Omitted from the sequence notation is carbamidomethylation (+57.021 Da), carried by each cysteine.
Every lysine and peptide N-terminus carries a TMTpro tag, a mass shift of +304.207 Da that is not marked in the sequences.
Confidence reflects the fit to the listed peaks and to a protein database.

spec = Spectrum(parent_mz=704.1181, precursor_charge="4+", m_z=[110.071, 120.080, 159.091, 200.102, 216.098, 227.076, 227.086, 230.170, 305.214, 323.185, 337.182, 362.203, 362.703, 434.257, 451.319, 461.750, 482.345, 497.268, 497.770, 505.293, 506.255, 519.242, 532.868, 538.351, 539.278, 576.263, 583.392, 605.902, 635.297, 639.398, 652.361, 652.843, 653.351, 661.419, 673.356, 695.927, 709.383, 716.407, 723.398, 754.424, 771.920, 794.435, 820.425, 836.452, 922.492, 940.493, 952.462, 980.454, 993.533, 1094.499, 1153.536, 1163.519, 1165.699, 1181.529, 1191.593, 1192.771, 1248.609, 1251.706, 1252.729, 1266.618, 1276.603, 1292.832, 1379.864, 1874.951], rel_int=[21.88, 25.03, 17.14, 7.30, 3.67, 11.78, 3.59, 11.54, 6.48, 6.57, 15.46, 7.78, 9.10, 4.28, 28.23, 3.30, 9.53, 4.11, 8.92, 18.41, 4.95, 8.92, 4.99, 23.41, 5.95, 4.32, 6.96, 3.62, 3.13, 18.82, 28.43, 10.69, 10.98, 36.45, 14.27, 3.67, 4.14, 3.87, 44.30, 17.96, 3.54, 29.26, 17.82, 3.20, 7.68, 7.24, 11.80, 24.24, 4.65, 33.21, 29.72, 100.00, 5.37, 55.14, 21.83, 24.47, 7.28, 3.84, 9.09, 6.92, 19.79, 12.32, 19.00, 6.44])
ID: EAFAAQALAVHQQM[Oxidation]GWDTSK
How sure: 90%
Lower-ranked matches: EAFAAQALAVHQQMGW[Oxidation]DTSK (5%)
Mass error: -1.1 ppm | Share of listed intensity explained: 32% | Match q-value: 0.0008 | Precursor neutral mass: 2812.443 Da | Termini: one end was not made by the enzyme | Residues whose order the peaks leave open: L8-W16
Assignments (first sequence): [(110.071, "imm(H)"), (120.080, "imm(F)"), (159.091, "imm(W)"), (305.214, "intact tag"), (434.257, "b1"), (451.319, "y1"), (461.750, "y5-H2O(2+)"), (505.293, "b2"), (538.351, "y2"), (639.398, "y3"), (652.361, "b3"), (723.398, "b4"), (754.424, "y4"), (794.435, "b5"), (922.492, "b6"), (993.533, "b7")]

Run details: Digestion: trypsin. Mass spectrometer used: Orbitrap Exploris 480. Peaks come from MaxQuant's processed lists, in which most multiply charged fragments are given as 1+.